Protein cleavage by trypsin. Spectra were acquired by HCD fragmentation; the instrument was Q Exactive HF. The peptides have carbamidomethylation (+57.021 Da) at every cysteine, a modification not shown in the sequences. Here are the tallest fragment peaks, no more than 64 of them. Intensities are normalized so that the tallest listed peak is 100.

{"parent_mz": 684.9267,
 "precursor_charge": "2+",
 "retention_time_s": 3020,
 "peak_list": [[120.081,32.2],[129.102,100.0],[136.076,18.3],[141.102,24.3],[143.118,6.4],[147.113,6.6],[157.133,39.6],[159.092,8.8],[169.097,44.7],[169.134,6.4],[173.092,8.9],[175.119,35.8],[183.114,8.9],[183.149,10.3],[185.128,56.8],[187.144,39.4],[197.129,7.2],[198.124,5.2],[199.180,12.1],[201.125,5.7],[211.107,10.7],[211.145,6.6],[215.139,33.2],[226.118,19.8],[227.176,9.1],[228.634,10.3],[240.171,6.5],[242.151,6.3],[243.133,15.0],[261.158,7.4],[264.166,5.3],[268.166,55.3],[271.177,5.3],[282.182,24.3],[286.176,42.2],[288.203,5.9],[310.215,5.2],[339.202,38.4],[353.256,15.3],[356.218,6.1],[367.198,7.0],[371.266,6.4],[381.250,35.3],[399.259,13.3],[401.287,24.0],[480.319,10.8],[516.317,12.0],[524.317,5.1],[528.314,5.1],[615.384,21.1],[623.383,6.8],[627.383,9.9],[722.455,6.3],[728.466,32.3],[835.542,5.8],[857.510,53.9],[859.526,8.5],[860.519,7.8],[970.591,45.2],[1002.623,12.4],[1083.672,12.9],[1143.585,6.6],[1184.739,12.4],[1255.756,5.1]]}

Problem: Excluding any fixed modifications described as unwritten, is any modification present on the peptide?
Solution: No, none.

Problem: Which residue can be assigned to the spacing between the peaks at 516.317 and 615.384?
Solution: The observed gap, 99.067, agrees with the residue mass of valine (V), 99.068.

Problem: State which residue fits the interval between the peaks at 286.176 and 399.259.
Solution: The separation is 113.083, consistent with leucine or isoleucine (L/I) at residue mass 113.084.

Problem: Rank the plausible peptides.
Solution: IATLLELVDIIR, firm, 99%

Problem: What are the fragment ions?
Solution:
- 157.133: a2
- 173.092: AT internal
- 175.119: y1
- 185.128: b2
- 187.144: TL-28 internal
- 197.129: TL-18 internal
- 199.180: LL-28 internal
- 215.139: TL internal
- 227.176: LL internal
- 243.133: LE internal
- 268.166: b3-18
- 271.177: y2-17
- 286.176: b3
- 288.203: y2
- 356.218: LLE internal
- 371.266: a4
- 381.250: b4-18
- 399.259: b4
- 401.287: y3
- 516.317: y4
- 615.384: y5
- 623.383: b6-18
- 728.466: y6
- 857.510: y7
- 970.591: y8
- 1083.672: y9
- 1255.756: y11